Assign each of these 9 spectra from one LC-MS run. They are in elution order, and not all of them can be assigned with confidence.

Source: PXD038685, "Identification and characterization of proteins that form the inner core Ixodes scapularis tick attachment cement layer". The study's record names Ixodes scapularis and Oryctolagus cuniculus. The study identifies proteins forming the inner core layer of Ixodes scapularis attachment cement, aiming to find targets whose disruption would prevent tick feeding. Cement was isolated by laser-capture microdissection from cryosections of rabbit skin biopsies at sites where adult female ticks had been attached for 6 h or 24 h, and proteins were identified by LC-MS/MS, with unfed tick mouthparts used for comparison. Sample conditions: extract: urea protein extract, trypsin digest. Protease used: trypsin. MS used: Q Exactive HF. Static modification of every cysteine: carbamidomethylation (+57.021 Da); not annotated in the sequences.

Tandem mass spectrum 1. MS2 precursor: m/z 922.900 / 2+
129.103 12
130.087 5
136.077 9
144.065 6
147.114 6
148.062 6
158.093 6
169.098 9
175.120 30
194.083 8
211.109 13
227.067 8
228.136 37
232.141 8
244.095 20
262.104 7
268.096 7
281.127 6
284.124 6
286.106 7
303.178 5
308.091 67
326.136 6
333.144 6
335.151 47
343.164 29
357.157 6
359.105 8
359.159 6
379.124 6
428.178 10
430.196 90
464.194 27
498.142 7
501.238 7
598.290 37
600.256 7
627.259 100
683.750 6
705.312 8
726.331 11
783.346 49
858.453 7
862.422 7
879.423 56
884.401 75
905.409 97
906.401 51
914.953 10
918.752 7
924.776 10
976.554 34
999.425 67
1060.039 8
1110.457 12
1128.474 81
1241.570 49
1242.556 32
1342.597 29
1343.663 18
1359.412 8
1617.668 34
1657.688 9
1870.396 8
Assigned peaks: 175.12 -> y1 +R; 335.15 -> y2 +C; 464.19 -> y3 +E; 627.26 -> y4 +Y; 726.33 -> y5 +V; 783.35 -> y6 +G; 884.40 -> y7 +T; 999.43 -> y8 +D; 1128.47 -> y9 +E; 1241.57 -> y10 +L; 1342.60 -> y11 +T; 1617.67 -> y13 +DC; 228.14 -> b2 +VQ; 343.16 -> b3 +D; 158.09 -> y1-NH3; 1110.46 -> y9-H2O; 211.11 -> b2-NH3; 326.14 -> b3-NH3; 244.10 -> internal-QD; 136.08 -> Imm-Y
Proposed sequence: VQDCTLEDTGVYECR
Probability: 99%
Alternatives: nothing close
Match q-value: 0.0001 | Order taken from the database: V1-Q2

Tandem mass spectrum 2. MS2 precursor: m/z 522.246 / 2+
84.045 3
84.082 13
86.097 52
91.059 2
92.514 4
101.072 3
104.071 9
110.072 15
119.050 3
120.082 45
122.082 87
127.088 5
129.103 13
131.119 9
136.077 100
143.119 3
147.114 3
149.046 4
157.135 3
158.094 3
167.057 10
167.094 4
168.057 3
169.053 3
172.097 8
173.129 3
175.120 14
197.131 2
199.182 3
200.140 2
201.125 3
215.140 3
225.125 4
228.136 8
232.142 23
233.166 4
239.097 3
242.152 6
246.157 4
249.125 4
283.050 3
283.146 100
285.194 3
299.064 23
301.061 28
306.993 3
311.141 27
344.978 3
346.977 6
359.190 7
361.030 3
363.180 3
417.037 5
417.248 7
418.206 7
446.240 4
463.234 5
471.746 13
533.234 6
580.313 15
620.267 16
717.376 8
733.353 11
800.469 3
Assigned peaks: 175.12 -> y1 +R; 232.14 -> y2 +G; 418.21 -> y4 +AD; 533.23 -> y5 +D; 620.27 -> y6 +S; 733.35 -> y7 +L; 311.14 -> b2 +YF; 158.09 -> y1-NH3; 283.15 -> a2; 173.13 -> internal-LS-CO; 201.13 -> internal-LS; 86.10 -> Imm-L/I; 120.08 -> Imm-F; 136.08 -> Imm-Y
Proposed sequence: YFLSDADGR
Probability: 99%
Alternatives: nothing close
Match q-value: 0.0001 | Order taken from the database: Y1-F2, A6-D7

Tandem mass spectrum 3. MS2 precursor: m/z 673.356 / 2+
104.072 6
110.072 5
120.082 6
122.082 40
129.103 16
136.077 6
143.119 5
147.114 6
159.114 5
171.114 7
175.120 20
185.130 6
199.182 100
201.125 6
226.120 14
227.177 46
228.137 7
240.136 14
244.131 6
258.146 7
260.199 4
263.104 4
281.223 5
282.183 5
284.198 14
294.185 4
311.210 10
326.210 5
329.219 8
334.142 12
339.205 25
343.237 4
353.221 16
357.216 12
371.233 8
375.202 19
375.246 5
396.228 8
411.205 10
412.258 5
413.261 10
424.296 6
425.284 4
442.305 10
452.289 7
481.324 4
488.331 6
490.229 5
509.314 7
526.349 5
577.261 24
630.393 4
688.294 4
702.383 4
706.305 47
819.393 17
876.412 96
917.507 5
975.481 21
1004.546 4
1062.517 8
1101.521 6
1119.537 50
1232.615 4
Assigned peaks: 175.12 -> y1 +R; 375.20 -> y3 +AE; 490.23 -> y4 +D; 577.26 -> y5 +S; 706.31 -> y6 +E; 819.39 -> y7 +I; 876.41 -> y8 +G; 975.48 -> y9 +V; 1062.52 -> y10 +S; 1119.54 -> y11 +G; 1232.62 -> y12 +L; 227.18 -> b2 +IL; 284.20 -> b3 +G; 371.23 -> b4 +S; 688.29 -> y6-H2O; 1101.52 -> y11-H2O; 353.22 -> b4-H2O; 452.29 -> b5-H2O; 509.31 -> b6-H2O; 199.18 -> a2; 343.24 -> a4; 143.12 -> internal-LG-CO; 171.11 -> internal-LG; 226.12 -> internal-GSV-H2O; 240.14 -> internal-LGS-H2O; 244.13 -> internal-GSV; 258.15 -> internal-LGS; 357.22 -> internal-LGSV
Proposed sequence: ILGSVGIESDAER
Probability: 99%
Alternatives: nothing close
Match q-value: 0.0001 | Order taken from the database: A11-E12

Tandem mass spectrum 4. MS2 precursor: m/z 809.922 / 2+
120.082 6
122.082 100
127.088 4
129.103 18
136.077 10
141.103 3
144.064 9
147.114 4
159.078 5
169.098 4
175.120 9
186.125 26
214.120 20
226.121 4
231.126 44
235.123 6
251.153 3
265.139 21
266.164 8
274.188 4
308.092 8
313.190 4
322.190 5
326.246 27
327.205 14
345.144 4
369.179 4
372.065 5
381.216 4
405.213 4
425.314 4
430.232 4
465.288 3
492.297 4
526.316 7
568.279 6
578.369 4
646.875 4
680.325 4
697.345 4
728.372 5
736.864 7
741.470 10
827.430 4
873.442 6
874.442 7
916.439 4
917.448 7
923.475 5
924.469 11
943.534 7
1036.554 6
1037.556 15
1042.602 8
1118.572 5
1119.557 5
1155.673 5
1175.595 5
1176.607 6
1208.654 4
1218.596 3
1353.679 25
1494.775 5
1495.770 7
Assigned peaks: 147.11 -> y1 +K; 381.22 -> y3 +FS; 728.37 -> y6 +FAE; 827.43 -> y7 +V; 1353.68 -> y12; 266.16 -> b2 +KH; 736.86 -> b13++; 129.10 -> y1-H2O; 405.21 -> y7-H2O++; 873.44 -> b8-H2O; 874.44 -> b8-NH3; 120.08 -> Imm-F
Proposed sequence: KHPSENVVFAEFSK
Probability: 90%
Alternatives: nothing close
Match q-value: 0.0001 | Order taken from the database: K1-H2, P3-V7, F9-E11, F12-S13

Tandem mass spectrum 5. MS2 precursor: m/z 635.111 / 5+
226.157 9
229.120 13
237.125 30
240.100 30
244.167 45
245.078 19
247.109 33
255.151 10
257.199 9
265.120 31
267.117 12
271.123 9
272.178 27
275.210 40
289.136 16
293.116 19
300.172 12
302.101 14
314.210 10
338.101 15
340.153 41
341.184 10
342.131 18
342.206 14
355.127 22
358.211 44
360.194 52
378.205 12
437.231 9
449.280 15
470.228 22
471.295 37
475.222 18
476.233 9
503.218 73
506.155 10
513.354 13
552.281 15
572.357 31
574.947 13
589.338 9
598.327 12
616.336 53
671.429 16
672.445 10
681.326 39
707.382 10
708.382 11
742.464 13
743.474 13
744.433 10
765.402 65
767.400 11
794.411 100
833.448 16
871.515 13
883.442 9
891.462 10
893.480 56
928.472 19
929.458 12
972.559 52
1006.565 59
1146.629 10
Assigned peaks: 275.21 -> y2 +KK; 616.34 -> y5 +PED; 744.43 -> y6 +K; 891.46 -> y14++; 257.20 -> y2-H2O; 598.33 -> y5-H2O; 240.10 -> b2-H2O; 355.13 -> b3-H2O
Proposed sequence: EQDEGFCKPSIVSHFFNYEIKPEDKK
Probability: 60%
Alternatives: something unlisted (confidence 40%)

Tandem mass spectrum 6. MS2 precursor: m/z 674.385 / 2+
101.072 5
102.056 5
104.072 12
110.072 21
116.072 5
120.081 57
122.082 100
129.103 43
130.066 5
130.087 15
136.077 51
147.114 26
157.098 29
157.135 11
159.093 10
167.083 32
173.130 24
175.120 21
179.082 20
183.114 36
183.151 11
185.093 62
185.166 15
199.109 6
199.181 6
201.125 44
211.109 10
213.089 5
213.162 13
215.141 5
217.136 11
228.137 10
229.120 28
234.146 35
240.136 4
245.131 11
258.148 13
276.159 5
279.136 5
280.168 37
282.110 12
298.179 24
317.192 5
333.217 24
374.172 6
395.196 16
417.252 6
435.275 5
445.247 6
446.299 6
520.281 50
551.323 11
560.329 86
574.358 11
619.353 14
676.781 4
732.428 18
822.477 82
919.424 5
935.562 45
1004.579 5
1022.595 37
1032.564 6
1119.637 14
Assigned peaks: 147.11 -> y1 +K; 234.15 -> y2 +S; 333.22 -> y3 +V; 446.30 -> y4 +I; 574.36 -> y5 +Q; 822.48 -> y7 +FT; 935.56 -> y8 +L; 1022.60 -> y9 +S; 1119.64 -> y10 +P; 560.33 -> y10++; 229.12 -> b2 +ID; 129.10 -> y1-H2O; 130.09 -> y1-NH3; 1004.58 -> y9-H2O; 551.32 -> y10-H2O++; 211.11 -> b2-H2O; 395.20 -> b4-H2O; 201.13 -> a2; 298.18 -> a3; 157.10 -> internal-PS-CO; 167.08 -> internal-PS-H2O; 185.09 -> internal-PS; 185.17 -> internal-IV-CO; 213.09 -> internal-DP; 213.16 -> internal-IV; 445.25 -> internal-PSLF; 101.07 -> Imm-Q; 120.08 -> Imm-F
Proposed sequence: IDPSLFTQIVSK
Probability: 99%
Alternatives: nothing close
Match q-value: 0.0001 | Order taken from the database: I1-D2, F6-T7

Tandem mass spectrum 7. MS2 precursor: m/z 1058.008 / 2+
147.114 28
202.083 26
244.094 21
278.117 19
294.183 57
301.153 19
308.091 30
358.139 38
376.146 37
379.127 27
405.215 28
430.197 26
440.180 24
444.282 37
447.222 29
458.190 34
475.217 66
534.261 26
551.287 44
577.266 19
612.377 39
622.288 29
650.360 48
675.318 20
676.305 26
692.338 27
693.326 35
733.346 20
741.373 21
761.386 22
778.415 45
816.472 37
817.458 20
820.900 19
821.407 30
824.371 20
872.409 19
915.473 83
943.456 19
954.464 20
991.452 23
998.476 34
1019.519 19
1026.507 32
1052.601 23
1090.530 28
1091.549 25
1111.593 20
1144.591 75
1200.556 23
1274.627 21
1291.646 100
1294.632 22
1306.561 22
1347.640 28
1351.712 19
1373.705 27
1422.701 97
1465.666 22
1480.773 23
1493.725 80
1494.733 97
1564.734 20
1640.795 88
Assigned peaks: 147.11 -> y1 +K; 294.18 -> y2 +F; 551.29 -> y4 +QE; 650.36 -> y5 +V; 778.42 -> y6 +Q; 915.47 -> y7 +H; 1144.59 -> y9 +TQ; 1291.65 -> y10 +F; 1422.70 -> y11 +M; 1493.73 -> y12 +A; 1640.80 -> y13 +F; 820.90 -> y13++; 376.15 -> b4; 475.22 -> b5 +V; 622.29 -> b6 +F; 693.33 -> b7 +A; 824.37 -> b8 +M; 1200.56 -> b11 +FTQ; 1465.67 -> b13 +HQ; 733.35 -> b13++; 1564.73 -> b14 +V; 405.22 -> y3-H2O; 534.26 -> y4-NH3; 761.39 -> y6-NH3; 1026.51 -> y8-NH3; 1274.63 -> y10-NH3; 244.09 -> b3-H2O; 358.14 -> b4-H2O; 458.19 -> b5-NH3; 675.32 -> b7-H2O; 676.31 -> b7-NH3; 447.22 -> a5; 202.08 -> internal-SN; 301.15 -> internal-SNV; 821.41 -> y13++ isotope; 1494.73 -> y12 isotope
Proposed sequence: SSSNVFAMFTQHQVQEFK
Probability: 99%
Alternatives: nothing close
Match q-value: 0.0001 | Order taken from the database: S1-N4, T10-Q11, Q15-E16

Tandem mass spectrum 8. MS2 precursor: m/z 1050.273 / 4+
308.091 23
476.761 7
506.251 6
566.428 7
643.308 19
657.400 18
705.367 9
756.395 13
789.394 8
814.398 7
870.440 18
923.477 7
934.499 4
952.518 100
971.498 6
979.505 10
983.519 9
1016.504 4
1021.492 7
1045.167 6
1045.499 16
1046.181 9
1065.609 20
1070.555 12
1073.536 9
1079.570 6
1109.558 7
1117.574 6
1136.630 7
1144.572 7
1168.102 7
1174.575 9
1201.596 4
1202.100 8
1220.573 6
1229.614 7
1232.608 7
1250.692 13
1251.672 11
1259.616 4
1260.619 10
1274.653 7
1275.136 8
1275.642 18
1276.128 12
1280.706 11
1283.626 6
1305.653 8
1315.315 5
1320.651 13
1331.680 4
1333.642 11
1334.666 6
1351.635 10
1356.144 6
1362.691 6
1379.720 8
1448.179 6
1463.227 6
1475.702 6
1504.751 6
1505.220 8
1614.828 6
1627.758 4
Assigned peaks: 506.25 -> y4; 643.31 -> y5 +H; 756.40 -> y6 +I; 952.52 -> y8 +PV; 476.76 -> y8++; 1065.61 -> y9 +L; 1136.63 -> y10 +A; 1250.69 -> y11 +N; 1379.72 -> y12 +E; 870.44 -> y22+++; 1362.69 -> y23++ +D; 1320.65 -> y33+++; 1174.58 -> b10; 1021.49 -> b25+++; 1045.17 -> b26+++ +A; 1274.65 -> b32+++; 934.50 -> y8-H2O; 705.37 -> internal-PVIHEE; 1045.50 -> b26+++ isotope
Proposed sequence: THPQSPHEIFHYDFKPFSFIESFENALPVIHEETK
Probability: 90%
Alternatives: nothing close
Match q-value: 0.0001 | Order taken from the database: T1-H2, P3-F10, H11-Y12, F14-F23, P28-V29, E33-K35

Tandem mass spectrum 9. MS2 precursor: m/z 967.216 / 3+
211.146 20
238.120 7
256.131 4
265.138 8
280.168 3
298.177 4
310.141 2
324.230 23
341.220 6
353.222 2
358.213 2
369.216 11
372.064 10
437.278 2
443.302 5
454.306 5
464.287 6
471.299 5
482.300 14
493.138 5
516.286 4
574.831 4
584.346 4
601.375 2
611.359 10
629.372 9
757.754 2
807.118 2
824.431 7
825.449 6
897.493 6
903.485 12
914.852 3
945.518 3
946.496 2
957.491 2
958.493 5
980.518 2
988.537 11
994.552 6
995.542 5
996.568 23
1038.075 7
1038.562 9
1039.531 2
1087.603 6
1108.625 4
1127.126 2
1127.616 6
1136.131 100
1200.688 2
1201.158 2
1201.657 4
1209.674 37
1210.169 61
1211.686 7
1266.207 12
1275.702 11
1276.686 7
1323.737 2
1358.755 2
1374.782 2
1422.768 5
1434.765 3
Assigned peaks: 897.49 -> y8; 996.57 -> y9 +V; 903.49 -> y15++; 988.54 -> y17++ +GI; 1038.08 -> y18++ +V; 1087.60 -> y19++ +V; 1136.13 -> y20++ +P; 1209.67 -> y21++ +F; 1266.21 -> y22++ +L; 256.13 -> b3 +ASP; 369.22 -> b4 +L; 482.30 -> b5 +L; 629.37 -> b6 +F; 1127.13 -> y20-H2O++; 1127.62 -> y20-NH3++; 1201.16 -> y21-NH3++; 238.12 -> b3-H2O; 464.29 -> b5-H2O; 611.36 -> b6-H2O; 341.22 -> a4; 454.31 -> a5; 601.38 -> a6; 211.15 -> internal-PL; 280.17 -> internal-SPL-H2O; 298.18 -> internal-SPL; 324.23 -> internal-PLL; 353.22 -> internal-PVVG; 358.21 -> internal-LFP; 471.30 -> internal-PLLF; 1201.66 -> y21-NH3++ isotope; 1210.17 -> y21++ isotope
Proposed sequence: ASPLLFPVVGIPFFRFDVPKNAPTNR
Probability: 90%
Alternatives: nothing close
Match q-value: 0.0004 | Order taken from the database: A1-P3, G10-I11, P12-D17, P19-R26